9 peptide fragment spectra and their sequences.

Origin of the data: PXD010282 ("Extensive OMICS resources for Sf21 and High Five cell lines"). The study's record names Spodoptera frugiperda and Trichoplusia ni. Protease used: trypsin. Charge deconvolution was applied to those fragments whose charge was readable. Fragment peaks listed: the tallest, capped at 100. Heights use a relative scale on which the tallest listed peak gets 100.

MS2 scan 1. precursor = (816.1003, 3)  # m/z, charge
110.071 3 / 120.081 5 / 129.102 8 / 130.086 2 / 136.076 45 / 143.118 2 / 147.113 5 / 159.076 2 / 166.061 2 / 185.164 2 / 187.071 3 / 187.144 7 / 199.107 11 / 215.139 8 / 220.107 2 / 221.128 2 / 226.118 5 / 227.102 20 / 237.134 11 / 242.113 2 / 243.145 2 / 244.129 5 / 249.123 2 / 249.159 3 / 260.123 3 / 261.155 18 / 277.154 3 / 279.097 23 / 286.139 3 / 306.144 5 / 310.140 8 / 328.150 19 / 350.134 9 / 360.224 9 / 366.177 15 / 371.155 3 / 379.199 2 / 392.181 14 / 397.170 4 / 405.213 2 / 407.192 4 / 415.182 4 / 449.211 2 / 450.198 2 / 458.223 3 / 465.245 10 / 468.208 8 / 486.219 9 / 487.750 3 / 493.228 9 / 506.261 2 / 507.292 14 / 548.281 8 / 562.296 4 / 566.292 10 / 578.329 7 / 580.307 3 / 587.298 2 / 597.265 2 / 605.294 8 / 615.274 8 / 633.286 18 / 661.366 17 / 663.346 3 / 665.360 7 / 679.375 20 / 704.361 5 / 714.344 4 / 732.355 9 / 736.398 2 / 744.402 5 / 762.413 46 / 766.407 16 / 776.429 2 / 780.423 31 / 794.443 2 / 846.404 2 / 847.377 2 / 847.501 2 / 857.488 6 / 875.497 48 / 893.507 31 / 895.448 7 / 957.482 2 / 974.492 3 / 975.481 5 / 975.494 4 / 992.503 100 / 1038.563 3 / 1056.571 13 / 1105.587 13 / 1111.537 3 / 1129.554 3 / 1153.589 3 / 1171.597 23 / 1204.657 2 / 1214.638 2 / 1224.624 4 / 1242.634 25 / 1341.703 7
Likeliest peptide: VHEVTITLYDAVIPETSAFVNK, probability 99%
Intensity explained: 87%
Cleavages seen: 20 of 21
Measured neutral mass: 2445.279 Da
Fragment annotation: 147.113 = y1, 261.155 = y2, 360.224 = y3, 507.292 = y4, 578.329 = y5, 665.360 = y6, 766.407 = y7, 895.448 = y8, 992.503 = y9, 1105.587 = y10, 1204.657 = y11, 237.134 = b2, 366.177 = b3, 465.245 = b4, 566.292 = b5, 679.375 = b6, 780.423 = b7, 893.507 = b8, 1056.571 = b9, 1171.597 = b10, 1242.634 = b11, 1341.703 = b12, 776.429 = b14++, 129.102 = y1-H2O, 130.086 = y1-NH3, 243.145 = y2-H2O, 244.129 = y2-NH3, 974.492 = y9-H2O, 975.481 = y9-NH3, 487.750 = y9-H2O++, 548.281 = b5-H2O, 661.366 = b6-H2O, 762.413 = b7-H2O, 875.497 = b8-H2O, 1038.563 = b9-H2O, 1153.589 = b10-H2O, 1224.624 = b11-H2O, 1214.638 = a11, 159.076 = internal SA, 187.071 = internal DA, 187.144 = internal TI-CO, 199.107 = internal PE-CO, 215.139 = internal TI, 227.102 = internal PE, 242.113 = internal TSA-H2O, 249.159 = internal LY-CO, 260.123 = internal TSA, 277.154 = internal LY, 279.097 = internal YD, 286.139 = internal DAV, 306.144 = internal SAF, 310.140 = internal PET-H2O, 328.150 = internal PET, 350.134 = internal YDA, 392.181 = internal LYD, 405.213 = internal SAFV, 407.192 = internal TSAF, 415.182 = internal PETS, 486.219 = internal PETSA, 493.228 = internal TLYD, 633.286 = internal PETSAF, 110.071 = imm(H), 120.081 = imm(F), 136.076 = imm(Y)

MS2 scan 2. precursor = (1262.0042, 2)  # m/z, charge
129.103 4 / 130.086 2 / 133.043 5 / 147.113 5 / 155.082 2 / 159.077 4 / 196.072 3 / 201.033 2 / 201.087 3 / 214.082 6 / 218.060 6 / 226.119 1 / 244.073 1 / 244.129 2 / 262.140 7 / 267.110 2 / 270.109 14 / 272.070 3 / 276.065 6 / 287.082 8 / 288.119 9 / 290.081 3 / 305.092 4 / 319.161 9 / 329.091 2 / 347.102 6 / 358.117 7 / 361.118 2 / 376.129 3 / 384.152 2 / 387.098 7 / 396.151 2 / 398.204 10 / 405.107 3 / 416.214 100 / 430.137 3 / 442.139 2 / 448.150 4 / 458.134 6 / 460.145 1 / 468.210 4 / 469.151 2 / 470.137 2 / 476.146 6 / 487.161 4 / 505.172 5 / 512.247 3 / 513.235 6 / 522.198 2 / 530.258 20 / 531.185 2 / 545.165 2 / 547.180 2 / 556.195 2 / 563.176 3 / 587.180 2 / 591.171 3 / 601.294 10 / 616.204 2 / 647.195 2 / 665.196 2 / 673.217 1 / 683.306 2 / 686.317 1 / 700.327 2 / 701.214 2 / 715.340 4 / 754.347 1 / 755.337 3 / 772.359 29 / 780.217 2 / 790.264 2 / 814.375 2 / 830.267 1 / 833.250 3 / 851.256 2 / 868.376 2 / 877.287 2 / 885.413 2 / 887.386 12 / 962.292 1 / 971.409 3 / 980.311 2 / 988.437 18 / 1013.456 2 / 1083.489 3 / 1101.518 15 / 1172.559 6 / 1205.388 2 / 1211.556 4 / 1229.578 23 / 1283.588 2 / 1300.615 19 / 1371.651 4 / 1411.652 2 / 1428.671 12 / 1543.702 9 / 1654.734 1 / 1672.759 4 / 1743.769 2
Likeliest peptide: GC(cam)SAEC(cam)DAEDGAAGALTDGNANPGDK, probability 99%
Intensity explained: 84%
Cleavages seen: 23 of 25
Measured neutral mass: 2521.994 Da
Fragment annotation: 147.113 = y1, 262.140 = y2, 319.161 = y3, 416.214 = y4, 530.258 = y5, 601.294 = y6, 715.340 = y7, 772.359 = y8, 887.386 = y9, 988.437 = y10, 1101.518 = y11, 1172.559 = y12, 1229.578 = y13, 1300.615 = y14, 1371.651 = y15, 1428.671 = y16, 1543.702 = y17, 1743.769 = y19, 218.060 = b2, 305.092 = b3, 376.129 = b4, 505.172 = b5, 665.196 = b6, 980.311 = b9, 129.103 = y1-H2O, 130.086 = y1-NH3, 244.129 = y2-H2O, 398.204 = y4-H2O, 512.247 = y5-H2O, 513.235 = y5-NH3, 754.347 = y8-H2O, 755.337 = y8-NH3, 971.409 = y10-NH3, 1211.556 = y13-H2O, 1283.588 = y14-NH3, 1411.652 = y16-NH3, 1654.734 = y18-H2O, 287.082 = b3-H2O, 358.117 = b4-H2O, 487.161 = b5-H2O, 647.195 = b6-H2O, 833.250 = b8-H2O, 962.292 = b9-H2O, 1205.388 = b12-H2O, 155.082 = internal PG, 159.077 = internal SA, 201.087 = internal AE, 270.109 = internal PGD, 272.070 = internal EC(cam)-H2O, 276.065 = internal C(cam)D, 288.119 = internal SAE, 290.081 = internal EC(cam), 347.102 = internal C(cam)DA, 361.118 = internal AEC(cam), 384.152 = internal NPGD, 387.098 = internal EC(cam)D-H2O, 405.107 = internal EC(cam)D, 448.150 = internal C(cam)SAE, 476.146 = internal AEC(cam)D, 133.043 = imm(C(cam))

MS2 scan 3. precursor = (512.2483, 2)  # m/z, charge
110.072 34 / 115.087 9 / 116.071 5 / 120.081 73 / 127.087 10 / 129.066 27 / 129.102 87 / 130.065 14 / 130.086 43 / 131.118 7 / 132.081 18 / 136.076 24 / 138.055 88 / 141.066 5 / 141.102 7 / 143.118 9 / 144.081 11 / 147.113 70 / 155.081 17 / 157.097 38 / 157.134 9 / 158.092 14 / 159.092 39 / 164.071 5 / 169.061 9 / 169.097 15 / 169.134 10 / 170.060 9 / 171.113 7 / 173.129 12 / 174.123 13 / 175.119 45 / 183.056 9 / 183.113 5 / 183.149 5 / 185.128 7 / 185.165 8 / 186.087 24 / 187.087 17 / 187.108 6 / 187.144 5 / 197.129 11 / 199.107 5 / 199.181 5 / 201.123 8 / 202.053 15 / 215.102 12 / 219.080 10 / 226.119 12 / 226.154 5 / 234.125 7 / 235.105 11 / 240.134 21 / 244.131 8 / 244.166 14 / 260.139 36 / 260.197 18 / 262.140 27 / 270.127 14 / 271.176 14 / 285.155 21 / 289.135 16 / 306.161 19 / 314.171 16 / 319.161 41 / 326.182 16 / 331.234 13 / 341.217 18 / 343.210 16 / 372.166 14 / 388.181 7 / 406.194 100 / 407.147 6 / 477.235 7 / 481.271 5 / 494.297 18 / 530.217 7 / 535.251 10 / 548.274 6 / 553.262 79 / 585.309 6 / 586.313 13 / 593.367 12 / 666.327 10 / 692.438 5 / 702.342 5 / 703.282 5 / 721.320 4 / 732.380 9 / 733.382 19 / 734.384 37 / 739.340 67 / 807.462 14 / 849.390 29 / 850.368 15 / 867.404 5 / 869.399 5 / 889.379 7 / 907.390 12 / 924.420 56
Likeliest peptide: VGQWFSGDK, probability 99%
Intensity explained: 46%
Cleavages seen: 8 of 8
Measured neutral mass: 1022.482 Da
Fragment annotation: 147.113 = y1, 262.140 = y2, 319.161 = y3, 406.194 = y4, 553.262 = y5, 739.340 = y6, 867.404 = y7, 924.420 = y8, 157.097 = b2, 285.155 = b3, 130.086 = y1-NH3, 244.131 = y2-H2O, 388.181 = y4-H2O, 535.251 = y5-H2O, 849.390 = y7-H2O, 850.368 = y7-NH3, 907.390 = y8-NH3, 129.102 = a2, 158.092 = internal GQ-CO, 186.087 = internal GQ, 372.166 = internal GQW, 120.081 = imm(F), 159.092 = imm(W)

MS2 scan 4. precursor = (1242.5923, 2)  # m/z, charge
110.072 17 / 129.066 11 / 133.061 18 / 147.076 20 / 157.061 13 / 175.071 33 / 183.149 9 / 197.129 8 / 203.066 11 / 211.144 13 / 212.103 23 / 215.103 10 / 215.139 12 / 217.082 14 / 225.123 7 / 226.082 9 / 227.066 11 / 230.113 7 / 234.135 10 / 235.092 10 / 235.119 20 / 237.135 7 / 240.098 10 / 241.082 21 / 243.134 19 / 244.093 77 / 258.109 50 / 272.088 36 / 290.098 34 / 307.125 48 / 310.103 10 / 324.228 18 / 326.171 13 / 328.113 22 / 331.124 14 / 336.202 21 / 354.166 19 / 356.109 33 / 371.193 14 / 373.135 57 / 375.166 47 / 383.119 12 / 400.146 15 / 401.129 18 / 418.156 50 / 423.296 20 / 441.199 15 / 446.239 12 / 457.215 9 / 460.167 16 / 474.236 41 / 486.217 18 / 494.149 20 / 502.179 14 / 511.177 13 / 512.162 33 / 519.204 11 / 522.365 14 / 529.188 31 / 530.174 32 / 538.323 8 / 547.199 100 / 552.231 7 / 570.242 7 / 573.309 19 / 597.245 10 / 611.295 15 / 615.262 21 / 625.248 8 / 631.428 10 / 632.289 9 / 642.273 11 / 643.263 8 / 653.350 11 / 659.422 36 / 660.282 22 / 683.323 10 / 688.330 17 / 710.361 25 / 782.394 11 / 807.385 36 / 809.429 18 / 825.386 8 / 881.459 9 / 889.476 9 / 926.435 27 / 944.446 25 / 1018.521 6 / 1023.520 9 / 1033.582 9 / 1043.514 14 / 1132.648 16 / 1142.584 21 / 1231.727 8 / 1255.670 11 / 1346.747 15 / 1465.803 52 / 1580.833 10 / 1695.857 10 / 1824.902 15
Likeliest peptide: SSDQEIEDDPLLVVHPNYVVDT, probability 99%
Intensity explained: 56%
Cleavages seen: 14 of 21
Measured neutral mass: 2483.170 Da
Fragment annotation: 235.092 = y2, 807.385 = y7, 944.446 = y8, 1043.514 = y9, 1142.584 = y10, 1255.670 = y11, 1465.803 = y13, 1580.833 = y14, 1695.857 = y15, 1824.902 = y16, 175.071 = b2, 290.098 = b3, 418.156 = b4, 547.199 = b5, 660.282 = b6, 217.082 = y2-H2O, 926.435 = y8-H2O, 157.061 = b2-H2O, 272.088 = b3-H2O, 400.146 = b4-H2O, 401.129 = b4-NH3, 529.188 = b5-H2O, 530.174 = b5-NH3, 642.273 = b6-H2O, 147.076 = a2, 519.204 = a5, 632.289 = a6, 324.228 = internal PLL, 326.171 = internal DPL, 328.113 = internal DDP, 331.124 = internal SDQ, 336.202 = internal VVH, 371.193 = internal QEI, 373.135 = internal DQE, 375.166 = internal PNY, 423.296 = internal PLLV, 441.199 = internal DDPL, 460.167 = internal SDQE, 474.236 = internal PNYV, 486.217 = internal DQEI, 522.365 = internal PLLVV, 659.422 = internal PLLVVH, 688.330 = internal PNYVVD, 110.072 = imm(H)

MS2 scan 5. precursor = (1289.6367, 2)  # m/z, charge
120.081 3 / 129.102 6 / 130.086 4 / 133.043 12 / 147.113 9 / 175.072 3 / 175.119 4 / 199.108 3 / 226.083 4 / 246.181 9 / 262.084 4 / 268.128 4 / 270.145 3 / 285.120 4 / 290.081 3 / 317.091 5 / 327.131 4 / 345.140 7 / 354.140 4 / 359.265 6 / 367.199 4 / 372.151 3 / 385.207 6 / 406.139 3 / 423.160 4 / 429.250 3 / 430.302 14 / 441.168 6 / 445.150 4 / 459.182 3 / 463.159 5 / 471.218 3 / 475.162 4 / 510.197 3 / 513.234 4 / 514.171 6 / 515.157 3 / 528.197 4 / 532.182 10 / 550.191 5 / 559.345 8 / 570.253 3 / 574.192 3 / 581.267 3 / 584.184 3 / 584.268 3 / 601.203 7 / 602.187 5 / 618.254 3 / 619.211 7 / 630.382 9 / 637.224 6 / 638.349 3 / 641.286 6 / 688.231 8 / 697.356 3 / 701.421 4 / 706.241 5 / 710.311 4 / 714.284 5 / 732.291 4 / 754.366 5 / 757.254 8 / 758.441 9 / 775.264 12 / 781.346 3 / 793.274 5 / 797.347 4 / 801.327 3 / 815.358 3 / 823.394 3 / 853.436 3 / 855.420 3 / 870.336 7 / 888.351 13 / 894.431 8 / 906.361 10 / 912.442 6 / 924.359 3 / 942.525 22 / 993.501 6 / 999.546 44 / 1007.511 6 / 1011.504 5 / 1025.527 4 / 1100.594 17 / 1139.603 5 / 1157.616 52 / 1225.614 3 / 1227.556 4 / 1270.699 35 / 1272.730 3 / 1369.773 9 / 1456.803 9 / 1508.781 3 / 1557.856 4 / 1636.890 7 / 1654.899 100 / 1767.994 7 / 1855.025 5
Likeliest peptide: SSC(cam)TGGSSSLPTSVLGTGPSGAAEALVK, probability 99%
Intensity explained: 63%
Cleavages seen: 22 of 27
Measured neutral mass: 2577.259 Da
Fragment annotation: 147.113 = y1, 246.181 = y2, 359.265 = y3, 430.302 = y4, 559.345 = y5, 630.382 = y6, 701.421 = y7, 758.441 = y8, 942.525 = y10, 999.546 = y11, 1100.594 = y12, 1157.616 = y13, 1270.699 = y14, 1369.773 = y15, 1456.803 = y16, 1557.856 = y17, 1654.899 = y18, 1767.994 = y19, 1855.025 = y20, 175.072 = b2, 550.191 = b6, 637.224 = b7, 129.102 = y1-H2O, 130.086 = y1-NH3, 1139.603 = y13-H2O, 1636.890 = y18-H2O, 317.091 = b3-H2O, 475.162 = b5-H2O, 532.182 = b6-H2O, 619.211 = b7-H2O, 706.241 = b8-H2O, 793.274 = b9-H2O, 906.361 = b10-H2O, 199.108 = internal PT, 262.084 = internal C(cam)T, 385.207 = internal SSLP, 406.139 = internal SC(cam)TG, 133.043 = imm(C(cam))

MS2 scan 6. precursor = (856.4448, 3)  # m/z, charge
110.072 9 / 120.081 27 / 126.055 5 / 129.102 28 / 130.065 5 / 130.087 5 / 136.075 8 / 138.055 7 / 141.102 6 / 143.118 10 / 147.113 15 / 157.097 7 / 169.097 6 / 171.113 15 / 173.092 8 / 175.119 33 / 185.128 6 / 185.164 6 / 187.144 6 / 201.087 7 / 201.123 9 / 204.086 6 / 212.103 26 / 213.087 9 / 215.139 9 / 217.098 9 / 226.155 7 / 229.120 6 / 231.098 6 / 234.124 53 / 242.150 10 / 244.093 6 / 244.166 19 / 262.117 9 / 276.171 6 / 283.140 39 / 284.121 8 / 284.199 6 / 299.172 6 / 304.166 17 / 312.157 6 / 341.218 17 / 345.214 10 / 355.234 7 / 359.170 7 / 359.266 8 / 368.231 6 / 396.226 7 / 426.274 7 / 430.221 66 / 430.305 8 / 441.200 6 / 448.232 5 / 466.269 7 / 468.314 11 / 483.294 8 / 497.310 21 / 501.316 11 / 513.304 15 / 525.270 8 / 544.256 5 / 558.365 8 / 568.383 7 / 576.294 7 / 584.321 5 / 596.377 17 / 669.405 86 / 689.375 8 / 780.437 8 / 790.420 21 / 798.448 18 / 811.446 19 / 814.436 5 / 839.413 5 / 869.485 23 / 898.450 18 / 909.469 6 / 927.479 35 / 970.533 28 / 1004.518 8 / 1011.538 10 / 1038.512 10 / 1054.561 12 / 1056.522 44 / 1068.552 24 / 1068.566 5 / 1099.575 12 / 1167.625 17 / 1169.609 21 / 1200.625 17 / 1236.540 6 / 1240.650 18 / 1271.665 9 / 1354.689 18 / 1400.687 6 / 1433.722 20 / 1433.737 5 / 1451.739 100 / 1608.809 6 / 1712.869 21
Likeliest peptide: KPDVESLELGVEATETAEPAPTKR, probability 99%
Intensity explained: 30%
Cleavages seen: 14 of 23
Measured neutral mass: 2566.313 Da
Fragment annotation: 175.119 = y1, 501.316 = y4, 669.405 = y6, 798.448 = y7, 869.485 = y8, 970.533 = y9, 1099.575 = y10, 1200.625 = y11, 1271.665 = y12, 226.155 = b2, 898.450 = b8, 1011.538 = b9, 1068.552 = b10, 1167.625 = b11, 584.321 = b11++, 780.437 = y7-H2O, 1451.739 = b14-NH3, 312.157 = internal PDV, 441.200 = internal PDVE

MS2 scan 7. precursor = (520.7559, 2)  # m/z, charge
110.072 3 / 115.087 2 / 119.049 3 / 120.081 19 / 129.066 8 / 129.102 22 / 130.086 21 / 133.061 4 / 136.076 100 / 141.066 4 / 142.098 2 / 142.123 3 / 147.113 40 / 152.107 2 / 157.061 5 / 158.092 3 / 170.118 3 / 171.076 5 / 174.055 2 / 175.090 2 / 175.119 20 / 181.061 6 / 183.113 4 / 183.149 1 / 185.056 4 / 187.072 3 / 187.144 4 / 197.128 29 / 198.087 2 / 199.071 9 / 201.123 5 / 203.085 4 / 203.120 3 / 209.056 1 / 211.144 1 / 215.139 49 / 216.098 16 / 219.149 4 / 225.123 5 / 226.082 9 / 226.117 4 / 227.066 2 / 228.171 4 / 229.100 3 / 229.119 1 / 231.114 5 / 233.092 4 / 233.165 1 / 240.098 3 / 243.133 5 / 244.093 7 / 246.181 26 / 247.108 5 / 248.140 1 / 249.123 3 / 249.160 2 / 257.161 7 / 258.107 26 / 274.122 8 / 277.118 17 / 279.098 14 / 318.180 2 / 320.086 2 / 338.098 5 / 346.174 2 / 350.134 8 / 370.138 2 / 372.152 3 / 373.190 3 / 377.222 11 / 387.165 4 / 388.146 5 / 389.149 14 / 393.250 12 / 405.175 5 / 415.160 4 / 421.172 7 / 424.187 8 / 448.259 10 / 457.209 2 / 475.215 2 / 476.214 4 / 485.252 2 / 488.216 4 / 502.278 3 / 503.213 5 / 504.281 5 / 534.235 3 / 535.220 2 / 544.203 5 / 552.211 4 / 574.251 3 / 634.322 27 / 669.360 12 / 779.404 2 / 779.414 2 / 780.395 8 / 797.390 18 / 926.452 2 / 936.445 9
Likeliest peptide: NEQFEFVK, probability 99%
Intensity explained: 28%
Cleavages seen: 5 of 7
Measured neutral mass: 1039.497 Da
Fragment annotation: 147.113 = y1, 246.181 = y2, 393.250 = y3, 669.360 = y5, 244.093 = b2, 372.152 = b3, 129.102 = y1-H2O, 130.086 = y1-NH3, 228.171 = y2-H2O, 504.281 = y4-H2O, 779.404 = y6-H2O, 780.395 = y6-NH3, 226.082 = b2-H2O, 227.066 = b2-NH3, 216.098 = a2, 387.165 = internal EQF-H2O, 405.175 = internal EQF, 424.187 = internal FEF, 120.081 = imm(F)

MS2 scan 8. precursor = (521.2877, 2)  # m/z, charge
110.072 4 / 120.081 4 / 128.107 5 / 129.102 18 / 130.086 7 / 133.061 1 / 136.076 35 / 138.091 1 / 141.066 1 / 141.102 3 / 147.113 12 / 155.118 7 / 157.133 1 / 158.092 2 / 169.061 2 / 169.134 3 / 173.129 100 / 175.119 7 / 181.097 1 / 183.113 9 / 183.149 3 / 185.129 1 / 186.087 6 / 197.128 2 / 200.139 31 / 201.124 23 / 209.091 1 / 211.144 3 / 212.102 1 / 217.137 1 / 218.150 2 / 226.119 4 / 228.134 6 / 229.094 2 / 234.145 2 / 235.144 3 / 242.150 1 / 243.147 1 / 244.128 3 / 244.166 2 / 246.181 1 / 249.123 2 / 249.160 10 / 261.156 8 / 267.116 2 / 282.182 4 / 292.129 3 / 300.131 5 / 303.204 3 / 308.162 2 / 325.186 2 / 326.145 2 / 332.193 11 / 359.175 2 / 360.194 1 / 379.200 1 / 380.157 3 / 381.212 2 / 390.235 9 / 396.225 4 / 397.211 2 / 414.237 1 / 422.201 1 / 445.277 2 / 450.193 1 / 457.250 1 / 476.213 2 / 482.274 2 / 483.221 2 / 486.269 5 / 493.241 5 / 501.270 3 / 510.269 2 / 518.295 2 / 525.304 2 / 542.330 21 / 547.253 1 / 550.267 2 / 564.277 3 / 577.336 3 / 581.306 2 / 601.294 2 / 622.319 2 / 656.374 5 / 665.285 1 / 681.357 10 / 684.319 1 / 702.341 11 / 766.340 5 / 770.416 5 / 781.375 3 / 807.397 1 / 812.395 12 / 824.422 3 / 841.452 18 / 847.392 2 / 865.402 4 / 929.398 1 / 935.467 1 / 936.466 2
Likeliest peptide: SIANNPLANK, probability 99%
Intensity explained: 52%
Cleavages seen: 8 of 9
Measured neutral mass: 1040.561 Da
Fragment annotation: 147.113 = y1, 261.156 = y2, 332.193 = y3, 445.277 = y4, 542.330 = y5, 656.374 = y6, 770.416 = y7, 841.452 = y8, 201.124 = b2, 129.102 = y1-H2O, 130.086 = y1-NH3, 243.147 = y2-H2O, 244.128 = y2-NH3, 525.304 = y5-NH3, 824.422 = y8-NH3, 183.113 = b2-H2O, 483.221 = b5-NH3, 173.129 = a2, 244.166 = a3, 157.133 = internal IA-CO, 158.092 = internal AN-CO, 183.149 = internal PL-CO, 185.129 = internal IA, 186.087 = internal AN, 211.144 = internal PL, 212.102 = internal NP, 229.094 = internal NN, 282.182 = internal PLA, 300.131 = internal ANN, 325.186 = internal NPL, 326.145 = internal NNP, 396.225 = internal NPLA

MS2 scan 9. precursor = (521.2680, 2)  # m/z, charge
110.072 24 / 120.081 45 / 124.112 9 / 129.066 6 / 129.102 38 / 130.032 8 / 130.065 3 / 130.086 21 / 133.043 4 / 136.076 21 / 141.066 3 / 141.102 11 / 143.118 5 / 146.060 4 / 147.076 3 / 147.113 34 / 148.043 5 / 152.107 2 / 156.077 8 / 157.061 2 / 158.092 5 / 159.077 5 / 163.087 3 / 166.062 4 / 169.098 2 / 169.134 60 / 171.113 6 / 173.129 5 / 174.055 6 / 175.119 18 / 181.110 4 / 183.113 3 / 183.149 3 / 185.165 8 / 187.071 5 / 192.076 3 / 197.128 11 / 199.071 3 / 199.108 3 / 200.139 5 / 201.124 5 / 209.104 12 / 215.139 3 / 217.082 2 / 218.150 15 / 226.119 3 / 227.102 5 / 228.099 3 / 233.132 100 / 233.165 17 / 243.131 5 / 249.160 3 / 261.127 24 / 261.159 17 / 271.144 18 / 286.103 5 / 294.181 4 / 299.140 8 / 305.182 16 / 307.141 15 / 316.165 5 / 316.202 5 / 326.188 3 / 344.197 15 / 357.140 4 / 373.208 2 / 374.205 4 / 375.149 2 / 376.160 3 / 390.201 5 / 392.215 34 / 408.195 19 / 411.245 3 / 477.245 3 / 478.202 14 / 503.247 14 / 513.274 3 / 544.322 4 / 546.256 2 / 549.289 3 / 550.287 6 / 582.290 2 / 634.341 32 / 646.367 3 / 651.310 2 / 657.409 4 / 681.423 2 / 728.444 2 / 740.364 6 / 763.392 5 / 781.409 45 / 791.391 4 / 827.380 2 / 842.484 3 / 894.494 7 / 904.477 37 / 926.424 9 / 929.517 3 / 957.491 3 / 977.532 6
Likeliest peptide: M(ox)LFIESSAK, probability 99%
Intensity explained: 53%
Cleavages seen: 7 of 8
Measured neutral mass: 1040.521 Da
Fragment annotation: 147.113 = y1, 218.150 = y2, 305.182 = y3, 392.215 = y4, 634.341 = y6, 781.409 = y7, 894.494 = y8, 261.127 = b2, 408.195 = b3, 129.102 = y1-H2O, 130.086 = y1-NH3, 200.139 = y2-H2O, 201.124 = y2-NH3, 374.205 = y4-H2O, 503.247 = y5-H2O, 763.392 = y7-H2O, 197.128 = b2-CH4SO, 344.197 = b3-CH4SO, 233.132 = a2, 141.066 = internal SA-H2O, 159.077 = internal SA, 199.071 = internal ES-H2O, 217.082 = internal ES, 233.165 = internal LF-CO, 261.159 = internal LF, 375.149 = internal ESSA, 390.201 = internal FIE, 120.081 = imm(F)